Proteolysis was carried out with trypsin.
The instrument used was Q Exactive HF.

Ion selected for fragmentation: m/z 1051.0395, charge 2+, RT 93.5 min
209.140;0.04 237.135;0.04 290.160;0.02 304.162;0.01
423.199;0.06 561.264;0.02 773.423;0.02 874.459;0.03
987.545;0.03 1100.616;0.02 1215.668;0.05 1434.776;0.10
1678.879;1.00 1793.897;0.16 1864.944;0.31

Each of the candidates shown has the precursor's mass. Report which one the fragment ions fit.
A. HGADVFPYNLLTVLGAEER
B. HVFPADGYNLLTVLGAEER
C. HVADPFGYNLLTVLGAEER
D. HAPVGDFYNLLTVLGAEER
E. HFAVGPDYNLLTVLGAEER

Answer: C
The b and y ions that match come to 6 for A, 9 for B, 12 for C, 6 for D and 6 for E.

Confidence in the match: very high, 99%
Fragment ions:
- 209.14: a2
- 237.14: b2
- 290.16: b3-H2O
- 304.16: y2
- 423.20: b4
- 561.26: y5
- 773.42: y7
- 874.46: y8
- 987.55: y9
- 1100.62: y10
- 1434.78: y13
- 1678.88: y15
- 1793.90: y16
- 1864.94: y17